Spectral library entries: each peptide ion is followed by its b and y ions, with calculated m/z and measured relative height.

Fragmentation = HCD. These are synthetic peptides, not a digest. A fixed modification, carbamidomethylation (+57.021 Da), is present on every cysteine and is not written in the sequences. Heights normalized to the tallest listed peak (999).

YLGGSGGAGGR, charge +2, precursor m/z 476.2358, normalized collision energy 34
175.119 400 y1
232.140 548 y2
277.155 54 b2
334.176 25 b3
360.199 107 y4
391.198 19 b4
417.220 999 y5

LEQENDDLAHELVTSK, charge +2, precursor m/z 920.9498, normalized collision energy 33
147.113 436 y1
234.145 541 y2
243.134 416 b2
335.193 999 y3
371.193 332 b3
434.261 321 y4
500.235 96 b4
547.345 355 y5
556.801 58 y10++
614.314 126 y11++
647.781 94 b11++
676.388 299 y6
704.323 56 b12++
799.886 99 y14++
813.446 609 y7
844.332 76 b7
864.408 87 y15++
884.484 620 y8
957.416 55 b8
997.568 259 y9
1112.595 281 y10
1165.512 226 b10
1227.622 293 y11
1294.555 354 b11
1341.664 429 y12
1407.639 236 b12
1470.707 289 y13
1506.707 198 b13
1598.766 96 y14

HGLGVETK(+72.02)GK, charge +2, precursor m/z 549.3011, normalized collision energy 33
147.113 999 y1
195.088 26 b2
204.134 60 y2
365.193 222 b4
404.250 66 y3
476.248 90 b9++
593.304 234 b6
634.341 27 y5
733.409 177 y6
951.489 476 b9

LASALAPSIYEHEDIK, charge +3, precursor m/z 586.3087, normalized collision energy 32
147.113 285 y1
185.128 999 b2
260.197 603 y2
272.160 897 b3
321.166 18 y5++
343.198 319 b4
375.224 49 y3
385.688 8 y6++
456.282 19 b5
467.219 38 y7++
504.266 66 y4
523.761 29 y8++
527.319 33 b6
567.277 83 y9++
615.804 854 y10++
624.372 1 b7
641.325 178 y5
651.322 274 y11++
707.864 79 y12++
743.383 9 y13++
770.368 148 y6
786.899 65 y14++
822.417 20 y15++
933.431 338 y7
1046.515 110 y8
1116.594 1 b11
1133.547 178 y9
1230.600 655 y10
1301.637 76 y11
1414.721 7 y12
1497.722 1 b14

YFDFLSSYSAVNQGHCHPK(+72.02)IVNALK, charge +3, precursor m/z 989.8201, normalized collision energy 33
147.113 129 y1
260.197 59 y2
311.139 256 b2
331.234 71 y3
426.166 999 b3
445.277 188 y4
544.345 140 y5
573.234 90 b4
657.429 74 y6
686.318 46 b5
954.598 390 y8
1091.657 93 y9
1445.768 70 y12

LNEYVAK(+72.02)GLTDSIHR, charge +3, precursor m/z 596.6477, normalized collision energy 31
175.119 652 y1
228.134 719 b2
312.178 246 y2
314.164 14 y5++
357.177 260 b3
364.688 120 y6++
425.262 59 y3
449.741 59 y8++
512.294 247 y4
520.240 77 b4
549.799 182 y9++
585.317 297 y10++
619.309 96 b5
627.321 258 y5
634.852 125 y11++
716.383 168 y12++
728.369 408 y6
780.904 11 y13++
837.926 71 y14++
841.453 133 y7
898.474 999 y8
947.483 25 b8
1060.567 12 b9
1098.590 180 y9
1169.627 418 y10
1268.696 77 y11

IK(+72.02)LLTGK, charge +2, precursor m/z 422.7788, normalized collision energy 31
147.113 174 y1
204.134 270 y2
305.182 483 y3
314.207 523 b2
366.237 122 y6++
418.266 279 y4
427.292 222 b3
531.350 999 y5
540.376 33 b4
641.423 8 b5
698.445 2 b6
731.466 740 y6

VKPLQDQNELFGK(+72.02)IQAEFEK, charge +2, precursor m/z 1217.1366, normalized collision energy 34
147.113 344 y1
276.155 262 y2
423.224 994 y3
552.266 391 y4
623.304 835 y5
751.362 580 y6
864.446 792 y7
1052.537 206 b9
1064.562 201 y8
1103.555 192 y18++
1121.584 869 y9
1165.621 212 b10
1268.652 999 y10
1624.822 199 y13

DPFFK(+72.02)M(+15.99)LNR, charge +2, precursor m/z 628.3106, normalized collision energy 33
175.119 580 y1
213.087 798 b2
289.162 245 y2
360.155 701 b3
375.202 98 y5++
402.246 283 y3
448.737 112 y6++
507.224 128 b4
522.271 58 y7++
549.281 491 y4
570.797 275 y8++
707.340 69 b5
749.397 848 y5
854.375 29 b6
896.466 999 y6
1043.534 532 y7

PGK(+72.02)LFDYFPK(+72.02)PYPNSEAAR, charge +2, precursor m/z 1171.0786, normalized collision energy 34
155.081 26 b2
175.119 150 y1
246.156 21 y2
317.193 69 y3
355.198 751 b3
468.282 342 b4
533.268 29 y5
615.350 200 b5
651.328 29 y11++
730.377 189 b6
744.363 178 y7
893.440 44 b7
1004.480 446 y9
1040.509 48 b8
1204.596 66 y10
1301.648 999 y11
1448.717 301 y12
1611.780 171 y13
1726.807 78 y14
1873.875 54 y15

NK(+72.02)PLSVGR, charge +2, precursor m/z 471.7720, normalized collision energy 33
175.119 113 y1
232.140 46 y2
314.692 502 y6++
315.166 19 b2
331.209 104 y3
531.325 400 y5
628.378 999 y6

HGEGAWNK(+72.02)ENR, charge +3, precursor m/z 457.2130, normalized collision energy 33
175.119 495 y1
195.088 198 b2
289.162 481 y2
309.664 47 y4++
324.130 94 b3
381.152 250 b4
418.204 596 y3
452.189 999 b5
476.717 38 b8++
618.321 581 y4
638.268 218 b6
732.363 506 y5
752.311 136 b7

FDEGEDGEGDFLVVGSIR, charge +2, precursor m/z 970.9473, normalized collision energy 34
175.119 551 y1
263.103 442 b2
288.203 118 y2
375.235 177 y3
392.145 132 b3
432.257 999 y4
531.325 958 y5
630.393 539 y6
743.477 286 y7
890.546 536 y8
1005.573 218 y9
1062.594 923 y10
1191.637 242 y11
1248.658 841 y12
1363.685 721 y13
1492.728 148 y14
1549.749 289 y15